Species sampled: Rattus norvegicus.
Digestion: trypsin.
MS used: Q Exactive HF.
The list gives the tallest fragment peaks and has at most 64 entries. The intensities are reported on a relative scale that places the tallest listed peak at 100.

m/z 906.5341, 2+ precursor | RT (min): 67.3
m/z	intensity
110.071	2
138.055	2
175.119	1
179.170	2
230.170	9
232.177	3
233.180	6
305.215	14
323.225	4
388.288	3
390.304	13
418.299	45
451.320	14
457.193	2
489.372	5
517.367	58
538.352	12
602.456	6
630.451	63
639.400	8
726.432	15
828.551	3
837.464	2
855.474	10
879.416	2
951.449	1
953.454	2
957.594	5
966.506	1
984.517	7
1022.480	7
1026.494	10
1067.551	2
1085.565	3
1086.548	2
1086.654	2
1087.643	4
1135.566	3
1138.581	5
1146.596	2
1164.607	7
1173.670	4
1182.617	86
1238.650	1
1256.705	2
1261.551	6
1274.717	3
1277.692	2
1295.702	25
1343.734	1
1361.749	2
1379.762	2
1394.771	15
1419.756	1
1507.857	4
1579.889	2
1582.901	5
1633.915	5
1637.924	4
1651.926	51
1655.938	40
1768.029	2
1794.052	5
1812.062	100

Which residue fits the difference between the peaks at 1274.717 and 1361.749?
The spacing of 87.032 matches serine (S), whose residue mass is 87.032.

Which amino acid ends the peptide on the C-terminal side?
Lysine, symbol K.

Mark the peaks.
ion	m/z
y1 +K[TMTpro]	451.320
y2 +S	538.352
y3 +T	639.400
y4 +S	726.432
y5 +E	855.474
y6 +E	984.517
y7 +T	1085.565
y8 +P	1182.617
y9 +L	1295.702
y10 +V	1394.771
b1 +[TMTpro]-L	418.299
b2 +V	517.367
b3 +L	630.451
b5 +PT	828.551
b6 +E	957.594
b8 +ES	1173.670
b9 +T	1274.717
b10 +S	1361.749
y5-H2O	837.464
y6-H2O	966.506
y7-H2O	1067.551
y8-H2O	1164.607
y9-H2O	1277.692
b9-H2O	1256.705
b10-H2O	1343.734
a1	390.304
a2	489.372
a3	602.456
parent	1812.062
internal PTEE	457.193
intact tag	305.215

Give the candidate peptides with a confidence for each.
[TMTpro]-LVLPTEESTSK[TMTpro] - 0.99

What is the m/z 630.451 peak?
Peak m/z 630.451 -> b3: the first 3 residues (LVL), charge 1+.